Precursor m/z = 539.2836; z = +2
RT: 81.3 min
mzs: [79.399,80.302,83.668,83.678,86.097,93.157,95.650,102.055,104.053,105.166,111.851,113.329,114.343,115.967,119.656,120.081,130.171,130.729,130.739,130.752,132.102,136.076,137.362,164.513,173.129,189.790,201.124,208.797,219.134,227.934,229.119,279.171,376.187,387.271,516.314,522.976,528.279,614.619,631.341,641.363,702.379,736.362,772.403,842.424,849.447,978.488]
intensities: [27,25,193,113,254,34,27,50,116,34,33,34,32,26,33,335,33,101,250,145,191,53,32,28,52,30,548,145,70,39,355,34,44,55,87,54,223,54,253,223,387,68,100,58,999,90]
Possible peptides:
1. VEFADEVRL [0.99]
Modified residues: none | Theoretical neutral mass: 1076.5502 Da | Precursor error: +2.2 ppm | Bond coverage: 7 of 8 | Organism: Homo sapiens | Residues whose order the peaks leave open: V7-R8
Identified fragments: 132.102 is y1 | 387.271 is y3 | 516.314 is y4 | 631.341 is y5 | 702.379 is y6 | 849.447 is y7 | 978.488 is y8 | 229.119 is b2 | 376.187 is b3 | 201.124 is a2 | 86.097 is Imm-L/I | 102.055 is Imm-E | 120.081 is Imm-F

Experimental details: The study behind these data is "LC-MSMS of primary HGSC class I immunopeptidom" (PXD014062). The origin of the sample is Homo sapiens. Recorded for this sample: material: ovarian tumor tissue; clinical group: high-grade serous ovarian carcinoma; extract: MHC class I immunoprecipitated peptides (W6/32). The experiment did not involve protease digestion of the sample. Spectra from Q Exactive HF.